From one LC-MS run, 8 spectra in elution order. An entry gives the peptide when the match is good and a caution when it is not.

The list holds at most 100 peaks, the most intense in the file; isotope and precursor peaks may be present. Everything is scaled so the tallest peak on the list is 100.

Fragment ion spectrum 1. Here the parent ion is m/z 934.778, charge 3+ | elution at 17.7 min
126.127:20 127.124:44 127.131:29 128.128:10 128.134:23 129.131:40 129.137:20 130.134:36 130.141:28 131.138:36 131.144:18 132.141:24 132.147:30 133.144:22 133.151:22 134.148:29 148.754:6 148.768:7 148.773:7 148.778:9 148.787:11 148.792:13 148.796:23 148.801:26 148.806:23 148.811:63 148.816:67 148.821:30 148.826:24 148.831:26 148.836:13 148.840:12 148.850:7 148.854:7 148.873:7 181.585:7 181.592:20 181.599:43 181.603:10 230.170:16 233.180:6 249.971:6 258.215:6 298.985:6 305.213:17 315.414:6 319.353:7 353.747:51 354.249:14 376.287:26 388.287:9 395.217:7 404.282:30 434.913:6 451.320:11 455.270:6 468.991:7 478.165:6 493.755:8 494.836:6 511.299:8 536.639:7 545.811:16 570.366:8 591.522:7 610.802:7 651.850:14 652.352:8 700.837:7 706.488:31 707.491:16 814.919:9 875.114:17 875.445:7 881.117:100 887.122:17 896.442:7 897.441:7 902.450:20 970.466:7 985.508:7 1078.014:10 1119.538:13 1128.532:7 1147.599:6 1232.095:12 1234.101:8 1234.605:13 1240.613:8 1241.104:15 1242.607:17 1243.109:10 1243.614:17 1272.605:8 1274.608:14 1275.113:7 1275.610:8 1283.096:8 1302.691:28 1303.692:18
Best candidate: [+304.2071]-VM[+15.9949]HTQC[+57.0215]HSTPDS[+79.9663]AEDVRK[+304.2071] (confidence 90%)
Ions assigned:
126.127,tag reporter
127.124,tag reporter
127.131,tag reporter
128.128,tag reporter
128.134,tag reporter
129.131,tag reporter
129.137,tag reporter
130.134,tag reporter
130.141,tag reporter
131.138,tag reporter
131.144,tag reporter
132.141,tag reporter
132.147,tag reporter
133.144,tag reporter
133.151,tag reporter
134.148,tag reporter
305.213,cleaved tag
353.747,y3^2
354.249,y3^2 isotope
376.287,a1
395.217,b4^2
404.282,b1
451.320,y1
511.299,y6^2
545.811,y7-98^2
651.850,y9-98^2
652.352,y9-98^2 isotope
700.837,y9^2
706.488,y3
707.491,y3 isotope
1302.691,y9-98
1303.692,y9-98 isotope

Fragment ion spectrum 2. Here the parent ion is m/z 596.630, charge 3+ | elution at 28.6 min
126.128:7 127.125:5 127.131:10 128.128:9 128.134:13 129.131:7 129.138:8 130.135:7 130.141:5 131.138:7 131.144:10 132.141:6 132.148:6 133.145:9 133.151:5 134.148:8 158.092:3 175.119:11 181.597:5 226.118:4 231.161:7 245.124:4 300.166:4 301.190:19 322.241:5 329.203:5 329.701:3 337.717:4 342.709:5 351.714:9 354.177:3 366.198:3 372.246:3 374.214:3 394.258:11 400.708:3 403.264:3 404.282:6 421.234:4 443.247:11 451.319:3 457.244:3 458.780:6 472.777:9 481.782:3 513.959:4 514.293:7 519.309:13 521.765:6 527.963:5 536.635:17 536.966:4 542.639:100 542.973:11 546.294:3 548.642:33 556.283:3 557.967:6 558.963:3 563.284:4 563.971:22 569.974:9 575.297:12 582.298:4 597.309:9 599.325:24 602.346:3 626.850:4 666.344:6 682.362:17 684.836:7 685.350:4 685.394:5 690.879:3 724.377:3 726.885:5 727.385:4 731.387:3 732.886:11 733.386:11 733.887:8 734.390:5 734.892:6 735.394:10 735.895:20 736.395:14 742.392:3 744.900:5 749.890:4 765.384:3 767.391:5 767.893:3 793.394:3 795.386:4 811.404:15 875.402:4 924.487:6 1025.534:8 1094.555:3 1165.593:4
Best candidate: [+304.2071]-RAS[+79.9663]TIEM[+15.9949]PQQAR (confidence 80%); [+304.2071]-RAST[+79.9663]IEM[+15.9949]PQQAR (confidence 15%)
Ions assigned, assuming the first:
126.128,tag reporter
127.125,tag reporter
127.131,tag reporter
128.128,tag reporter
128.134,tag reporter
129.131,tag reporter
129.138,tag reporter
130.135,tag reporter
130.141,tag reporter
131.138,tag reporter
131.144,tag reporter
132.141,tag reporter
132.148,tag reporter
133.145,tag reporter
133.151,tag reporter
134.148,tag reporter
158.092,y1-17
175.119,y1
231.161,b1^2
300.166,y5^2
301.190,b3-98^2
351.714,b4-98^2
354.177,internal-PQQ
374.214,y3
457.244,b5^2
472.777,b6-98^2
521.765,b6^2
546.294,b7-98^2
563.971,precursor-98^3
575.297,precursor-64^3
582.298,y5-17
599.325,y5
682.362,y6-64
811.404,y7-64
875.402,y7
924.487,y8-64
1025.534,y9-64

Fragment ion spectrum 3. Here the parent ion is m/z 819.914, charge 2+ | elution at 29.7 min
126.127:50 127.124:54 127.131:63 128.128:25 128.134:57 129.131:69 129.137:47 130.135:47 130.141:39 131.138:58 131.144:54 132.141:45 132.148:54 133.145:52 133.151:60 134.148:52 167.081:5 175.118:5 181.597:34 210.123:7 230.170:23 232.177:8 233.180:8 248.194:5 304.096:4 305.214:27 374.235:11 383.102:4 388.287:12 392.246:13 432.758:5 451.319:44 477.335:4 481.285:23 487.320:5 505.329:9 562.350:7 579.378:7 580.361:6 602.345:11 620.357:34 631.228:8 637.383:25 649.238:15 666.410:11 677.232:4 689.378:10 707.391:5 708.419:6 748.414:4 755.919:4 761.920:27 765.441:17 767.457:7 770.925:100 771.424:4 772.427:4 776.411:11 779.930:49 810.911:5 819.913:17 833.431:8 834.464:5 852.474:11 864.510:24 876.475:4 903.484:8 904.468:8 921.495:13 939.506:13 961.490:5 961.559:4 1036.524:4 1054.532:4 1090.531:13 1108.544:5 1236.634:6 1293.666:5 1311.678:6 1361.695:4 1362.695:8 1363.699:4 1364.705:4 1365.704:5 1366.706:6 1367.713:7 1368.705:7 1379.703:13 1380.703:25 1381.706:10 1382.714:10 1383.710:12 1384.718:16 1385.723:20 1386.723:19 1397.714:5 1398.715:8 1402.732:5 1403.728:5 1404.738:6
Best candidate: [+304.2071]-SLDSS[+79.9663]GAGEK[+304.2071] (confidence 70%); [+304.2071]-SLDS[+79.9663]SGAGEK[+304.2071] (confidence 30%)
Ions assigned, assuming the first:
126.127,tag reporter
127.124,tag reporter
127.131,tag reporter
128.128,tag reporter
128.134,tag reporter
129.131,tag reporter
129.137,tag reporter
130.135,tag reporter
130.141,tag reporter
131.138,tag reporter
131.144,tag reporter
132.141,tag reporter
132.148,tag reporter
133.145,tag reporter
133.151,tag reporter
134.148,tag reporter
305.214,cleaved tag
392.246,b1
451.319,y1
477.335,a2
487.320,b2-18
505.329,b2
562.350,y2-18
580.361,y2
602.345,b3-18
620.357,b3
637.383,y3
689.378,b4-18
707.391,b4
708.419,y4
748.414,y5-17
765.441,y5
770.925,precursor-98^2
771.424,precursor-98^2 isotope
776.411,b5-98
810.911,precursor-18^2
819.913,precursor^2
833.431,b6-98
834.464,y6-98
904.468,b7-98
921.495,y7-98
961.490,b8-98
1036.524,y8-98
1090.531,b9-98

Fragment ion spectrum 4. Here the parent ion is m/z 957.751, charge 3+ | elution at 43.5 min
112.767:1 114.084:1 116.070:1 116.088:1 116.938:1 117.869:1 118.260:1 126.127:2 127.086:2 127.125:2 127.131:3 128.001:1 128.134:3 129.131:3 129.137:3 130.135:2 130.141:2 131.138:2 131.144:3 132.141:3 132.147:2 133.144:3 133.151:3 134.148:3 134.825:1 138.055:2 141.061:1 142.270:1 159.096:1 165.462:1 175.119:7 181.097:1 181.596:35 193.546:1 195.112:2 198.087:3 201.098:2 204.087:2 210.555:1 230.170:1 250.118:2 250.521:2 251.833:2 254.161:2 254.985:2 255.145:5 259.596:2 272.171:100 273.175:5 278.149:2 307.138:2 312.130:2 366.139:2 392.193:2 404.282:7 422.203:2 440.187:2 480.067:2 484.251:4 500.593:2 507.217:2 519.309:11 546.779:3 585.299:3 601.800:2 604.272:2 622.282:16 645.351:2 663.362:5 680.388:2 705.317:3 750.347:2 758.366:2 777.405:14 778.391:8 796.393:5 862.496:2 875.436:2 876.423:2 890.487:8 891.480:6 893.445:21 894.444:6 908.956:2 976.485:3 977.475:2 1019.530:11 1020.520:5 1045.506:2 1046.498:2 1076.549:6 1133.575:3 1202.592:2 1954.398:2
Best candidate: [+304.2071]-VDGSNLEGGS[+79.9663]QQGPST[+79.9663]PPNTPDPR (confidence 85%); [+304.2071]-VDGSNLEGGS[+79.9663]QQGPS[+79.9663]TPPNTPDPR (confidence 10%)
Ions assigned, assuming the first:
126.127,tag reporter
127.125,tag reporter
127.131,tag reporter
128.134,tag reporter
129.131,tag reporter
129.137,tag reporter
130.135,tag reporter
130.141,tag reporter
131.138,tag reporter
131.144,tag reporter
132.141,tag reporter
132.147,tag reporter
133.144,tag reporter
133.151,tag reporter
134.148,tag reporter
175.119,y1
195.112,internal-PP
254.161,y2-18
255.145,y2-17
272.171,y2
273.175,y2 isotope
404.282,b1
484.251,y4
519.309,b2
585.299,y5
622.282,internal-PPNTPD
645.351,b4-18
663.362,b4
777.405,b5
796.393,y7
862.496,a6
875.436,y8-18
876.423,y8-17
890.487,b6
893.445,y8
894.444,y8 isotope
976.485,y9-98
1019.530,b7
1076.549,b8
1133.575,b9
1202.592,b10-98

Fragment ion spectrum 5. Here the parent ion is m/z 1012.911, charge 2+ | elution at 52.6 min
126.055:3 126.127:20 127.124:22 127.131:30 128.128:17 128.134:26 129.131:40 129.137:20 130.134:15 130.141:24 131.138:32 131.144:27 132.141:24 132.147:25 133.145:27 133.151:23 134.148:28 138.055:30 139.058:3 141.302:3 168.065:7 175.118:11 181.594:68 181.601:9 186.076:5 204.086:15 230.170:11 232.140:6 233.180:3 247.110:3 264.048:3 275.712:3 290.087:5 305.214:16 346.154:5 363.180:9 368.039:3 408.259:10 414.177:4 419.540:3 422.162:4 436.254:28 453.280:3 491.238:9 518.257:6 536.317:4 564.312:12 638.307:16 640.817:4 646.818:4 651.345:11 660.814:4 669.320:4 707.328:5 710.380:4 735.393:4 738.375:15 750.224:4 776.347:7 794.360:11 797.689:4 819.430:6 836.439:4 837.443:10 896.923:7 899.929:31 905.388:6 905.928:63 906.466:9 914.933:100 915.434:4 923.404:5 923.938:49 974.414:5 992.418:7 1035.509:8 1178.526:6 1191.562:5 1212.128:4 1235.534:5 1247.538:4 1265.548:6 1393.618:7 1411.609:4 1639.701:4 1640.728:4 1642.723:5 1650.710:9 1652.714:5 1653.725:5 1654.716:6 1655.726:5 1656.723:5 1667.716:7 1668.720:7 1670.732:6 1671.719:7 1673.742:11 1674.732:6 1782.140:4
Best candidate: [+304.2071]-MQSSVS[+79.9663]ESS[+79.9663]FQMGR (confidence 95%)
Ions assigned:
126.127,tag reporter
127.124,tag reporter
127.131,tag reporter
128.128,tag reporter
128.134,tag reporter
129.131,tag reporter
129.137,tag reporter
130.134,tag reporter
130.141,tag reporter
131.138,tag reporter
131.144,tag reporter
132.141,tag reporter
132.147,tag reporter
133.145,tag reporter
133.151,tag reporter
134.148,tag reporter
175.118,y1
232.140,y2
305.214,cleaved tag
346.154,y3-17
363.180,y3
408.259,a1
436.254,b1
491.238,y4
536.317,a2
564.312,b2
638.307,y5
651.345,b3
707.328,y6-98
710.380,a4
738.375,b4
794.360,y7-98
819.430,b5-18
837.443,b5
906.466,b6-98
923.404,y8-98
1035.509,b7-98

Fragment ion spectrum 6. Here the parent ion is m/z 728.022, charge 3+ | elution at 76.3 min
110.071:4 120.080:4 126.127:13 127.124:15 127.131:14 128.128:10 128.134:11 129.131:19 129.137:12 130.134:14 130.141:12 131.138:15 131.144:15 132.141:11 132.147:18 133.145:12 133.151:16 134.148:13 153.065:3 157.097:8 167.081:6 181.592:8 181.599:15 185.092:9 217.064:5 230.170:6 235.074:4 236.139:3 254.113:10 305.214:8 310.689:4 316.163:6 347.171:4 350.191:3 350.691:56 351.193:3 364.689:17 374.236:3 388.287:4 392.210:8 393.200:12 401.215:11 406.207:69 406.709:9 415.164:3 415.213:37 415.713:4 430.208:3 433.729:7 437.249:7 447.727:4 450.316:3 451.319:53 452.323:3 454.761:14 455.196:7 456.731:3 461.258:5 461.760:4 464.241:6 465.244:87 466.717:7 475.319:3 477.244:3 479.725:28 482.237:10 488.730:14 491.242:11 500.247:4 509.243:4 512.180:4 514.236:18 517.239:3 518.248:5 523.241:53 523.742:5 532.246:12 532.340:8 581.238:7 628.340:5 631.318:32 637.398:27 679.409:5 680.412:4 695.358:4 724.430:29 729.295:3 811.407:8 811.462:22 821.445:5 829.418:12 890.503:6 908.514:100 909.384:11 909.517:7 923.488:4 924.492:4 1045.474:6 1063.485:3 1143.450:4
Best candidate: [+304.2071]-C[+57.0215]PS[+79.9663]PTM[+15.9949]SLPSSWK[+304.2071] (confidence 98%)
Ions assigned:
126.127,tag reporter
127.124,tag reporter
127.131,tag reporter
128.128,tag reporter
128.134,tag reporter
129.131,tag reporter
129.137,tag reporter
130.134,tag reporter
130.141,tag reporter
131.138,tag reporter
131.144,tag reporter
132.141,tag reporter
132.147,tag reporter
133.145,tag reporter
133.151,tag reporter
134.148,tag reporter
157.097,internal-PS-28
167.081,internal-PS-18
185.092,internal-PS
217.064,internal-M[+15.9949]S-18
235.074,internal-M[+15.9949]S
305.214,cleaved tag
310.689,y2-17^2
437.249,a1
451.319,y1
452.323,y1 isotope
454.761,y5^2
465.244,b1
628.340,y8^2
631.318,b3-98
637.398,y2
695.358,precursor-98^3
724.430,y3
811.462,y4
829.418,b5-98
890.503,y5-18
908.514,y5
909.384,b5-18
909.517,y5 isotope
1063.485,b7-98
1143.450,b7-18

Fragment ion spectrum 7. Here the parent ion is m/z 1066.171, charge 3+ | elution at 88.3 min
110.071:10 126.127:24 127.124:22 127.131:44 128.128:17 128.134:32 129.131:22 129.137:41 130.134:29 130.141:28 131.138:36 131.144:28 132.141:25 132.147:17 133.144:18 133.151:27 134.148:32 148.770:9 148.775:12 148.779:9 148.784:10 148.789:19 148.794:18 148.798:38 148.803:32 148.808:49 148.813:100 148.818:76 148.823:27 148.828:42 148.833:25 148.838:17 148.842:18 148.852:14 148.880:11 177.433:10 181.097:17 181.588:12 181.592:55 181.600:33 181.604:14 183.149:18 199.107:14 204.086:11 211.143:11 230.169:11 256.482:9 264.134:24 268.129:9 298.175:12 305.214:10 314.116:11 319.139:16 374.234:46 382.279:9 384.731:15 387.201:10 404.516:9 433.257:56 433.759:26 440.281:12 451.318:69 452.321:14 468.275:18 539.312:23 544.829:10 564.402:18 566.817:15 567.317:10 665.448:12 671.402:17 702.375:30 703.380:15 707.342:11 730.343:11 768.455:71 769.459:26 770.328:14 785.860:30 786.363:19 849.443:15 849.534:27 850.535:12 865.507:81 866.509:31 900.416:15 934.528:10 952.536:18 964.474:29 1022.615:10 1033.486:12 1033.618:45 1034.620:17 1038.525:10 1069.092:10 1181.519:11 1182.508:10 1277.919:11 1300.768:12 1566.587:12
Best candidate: [+304.2071]-YAYFNGC[+57.0215]SSPTAPLS[+79.9663]PM[+15.9949]SPPGYK[+304.2071] (confidence 45%); [+304.2071]-YAYFNGC[+57.0215]SS[+79.9663]PTAPLSPM[+15.9949]SPPGYK[+304.2071] (confidence 30%); [+304.2071]-YAYFNGC[+57.0215]S[+79.9663]SPTAPLSPM[+15.9949]SPPGYK[+304.2071] (confidence 10%)
Ions assigned, assuming the first:
126.127,tag reporter
127.124,tag reporter
127.131,tag reporter
128.128,tag reporter
128.134,tag reporter
129.131,tag reporter
129.137,tag reporter
130.134,tag reporter
130.141,tag reporter
131.138,tag reporter
131.144,tag reporter
132.141,tag reporter
132.147,tag reporter
133.144,tag reporter
133.151,tag reporter
134.148,tag reporter
305.214,cleaved tag
319.139,internal-FNG
384.731,y4^2
433.257,y5^2
433.759,y5^2 isotope
440.281,a1
451.318,y1
452.321,y1 isotope
468.275,b1
539.312,b2
671.402,y3
702.375,b3
703.380,b3 isotope
730.343,y10-17^2
768.455,y4
769.459,y4 isotope
849.443,b4
865.507,y5
866.509,y5 isotope
934.528,y6-18
952.536,y6

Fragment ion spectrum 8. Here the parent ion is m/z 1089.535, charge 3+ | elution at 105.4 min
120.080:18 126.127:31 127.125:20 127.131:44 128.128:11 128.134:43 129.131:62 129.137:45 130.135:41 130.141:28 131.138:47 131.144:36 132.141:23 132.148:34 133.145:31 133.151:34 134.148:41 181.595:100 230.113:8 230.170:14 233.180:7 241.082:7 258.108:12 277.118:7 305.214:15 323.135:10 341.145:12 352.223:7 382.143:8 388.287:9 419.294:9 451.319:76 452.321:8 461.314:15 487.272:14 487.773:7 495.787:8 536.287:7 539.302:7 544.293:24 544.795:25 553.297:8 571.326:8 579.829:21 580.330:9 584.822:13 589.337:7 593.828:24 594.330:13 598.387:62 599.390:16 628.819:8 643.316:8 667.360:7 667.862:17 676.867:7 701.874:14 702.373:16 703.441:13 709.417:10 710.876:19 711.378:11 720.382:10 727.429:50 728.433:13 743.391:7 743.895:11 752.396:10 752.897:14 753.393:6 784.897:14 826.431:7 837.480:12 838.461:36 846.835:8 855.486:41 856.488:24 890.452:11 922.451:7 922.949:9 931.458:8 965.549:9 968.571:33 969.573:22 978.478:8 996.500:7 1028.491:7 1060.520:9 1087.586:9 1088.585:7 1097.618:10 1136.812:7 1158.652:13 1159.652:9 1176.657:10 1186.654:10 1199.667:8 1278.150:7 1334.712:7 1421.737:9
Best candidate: [+304.2071]-RIEGGSS[+79.9663]NVFSM[+15.9949]FEQTQIQEFK[+304.2071] (confidence 90%); [+304.2071]-RIEGGS[+79.9663]SNVFSM[+15.9949]FEQTQIQEFK[+304.2071] (confidence 5%)
Ions assigned, assuming the first:
120.080,immonium F
126.127,tag reporter
127.125,tag reporter
127.131,tag reporter
128.128,tag reporter
128.134,tag reporter
129.131,tag reporter
129.137,tag reporter
130.135,tag reporter
130.141,tag reporter
131.138,tag reporter
131.144,tag reporter
132.141,tag reporter
132.148,tag reporter
133.145,tag reporter
133.151,tag reporter
134.148,tag reporter
230.113,internal-QT
258.108,internal-EQ
277.118,internal-FE
305.214,cleaved tag
352.223,b3^2
382.143,internal-FSM[+15.9949]
451.319,y1
452.321,y1 isotope
461.314,b1
487.272,b7-98^2
487.773,b7-98^2 isotope
544.293,b8-98^2
544.795,b8-98^2 isotope
593.828,b9-98^2
594.330,b9-98^2 isotope
598.387,y2
599.390,y2 isotope
667.360,b10-98^2
703.441,b3
709.417,y3-18
710.876,b11-98^2
711.378,b11-98^2 isotope
727.429,y3
728.433,y3 isotope
837.480,y4-18
838.461,y4-17
855.486,y4
856.488,y4 isotope
922.451,b14-98^2
922.949,b14-98^2 isotope
968.571,y5
969.573,y5 isotope
1087.586,b8-98
1088.585,b8-98 isotope
1186.654,b9-98

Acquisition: Sample organism: Mus musculus. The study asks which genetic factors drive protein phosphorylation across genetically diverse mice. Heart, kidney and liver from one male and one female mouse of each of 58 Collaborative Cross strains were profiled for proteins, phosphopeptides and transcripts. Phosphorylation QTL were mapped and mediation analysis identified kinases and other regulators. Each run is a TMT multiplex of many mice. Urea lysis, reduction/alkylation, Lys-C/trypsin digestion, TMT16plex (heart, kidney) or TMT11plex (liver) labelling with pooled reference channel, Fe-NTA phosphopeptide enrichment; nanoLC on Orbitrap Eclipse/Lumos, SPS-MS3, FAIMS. Conditions of this sample: strain: Collaborative Cross strains (mixed in multiplex); material: heart; treatment: fasted 6 hours; extract: Fe-NTA phosphopeptide enrichment; multiplexed samples: male and female mice of 58 Collaborative Cross strains plus pooled reference. Enzyme used for proteolysis: trypsin. Fragmentation used: HCD.